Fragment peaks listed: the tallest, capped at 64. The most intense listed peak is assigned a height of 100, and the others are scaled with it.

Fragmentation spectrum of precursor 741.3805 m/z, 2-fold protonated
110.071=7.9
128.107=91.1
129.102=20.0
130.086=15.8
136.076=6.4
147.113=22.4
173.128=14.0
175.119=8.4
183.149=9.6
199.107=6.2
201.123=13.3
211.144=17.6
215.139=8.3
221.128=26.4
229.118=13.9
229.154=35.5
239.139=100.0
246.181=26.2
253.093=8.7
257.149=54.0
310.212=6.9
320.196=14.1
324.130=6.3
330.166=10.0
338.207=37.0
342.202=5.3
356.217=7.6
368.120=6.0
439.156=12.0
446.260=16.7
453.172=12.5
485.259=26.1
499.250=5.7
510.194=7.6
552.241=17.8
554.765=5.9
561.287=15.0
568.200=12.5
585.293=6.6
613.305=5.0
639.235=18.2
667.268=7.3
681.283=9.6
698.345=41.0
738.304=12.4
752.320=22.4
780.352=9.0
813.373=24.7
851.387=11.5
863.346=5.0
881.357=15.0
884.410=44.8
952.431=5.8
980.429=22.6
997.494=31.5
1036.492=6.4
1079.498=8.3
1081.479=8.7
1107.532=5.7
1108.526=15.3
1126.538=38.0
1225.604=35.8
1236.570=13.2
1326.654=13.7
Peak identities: 147.11 is y1 | 246.18 is y2 | 446.26 is y4 | 561.29 is y5 | 698.35 is y6 | 813.37 is y7 | 884.41 is y8 | 997.49 is y9 | 499.25 is y9^2 | 1126.54 is y10 | 1225.60 is y11 | 613.31 is y11^2 | 1326.65 is y12 | 257.15 is b2 | 356.22 is b3 | 485.26 is b4 | 1036.49 is b9 | 1107.53 is b10 | 1236.57 is b11 | 129.10 is y1-H2O | 130.09 is y1-NH3 | 1108.53 is y10-H2O | 554.77 is y10-H2O^2 | 239.14 is b2-H2O | 338.21 is b3-H2O | 128.11 is a1 | 229.15 is a2 | 173.13 is int. TV-CO | 201.12 is int. TV | 229.12 is int. VE | 253.09 is int. DH | 324.13 is int. ADH | 330.17 is int. TVE | 342.20 is int. VEL | 368.12 is int. DHD | 439.16 is int. ADHD | 453.17 is int. HDAE | 110.07 is imm. H
ID: (ac)-LTVELADHDAEVK
Reliability: very high
Error: +3.7 ppm | From protein: Myosin-binding protein C, cardiac-type (MYBPC3, Q14896) | Organism: Homo sapiens | Order taken from the database: none

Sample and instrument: Derived from Homo sapiens. Protease: trypsin. Fragmentation type: HCD.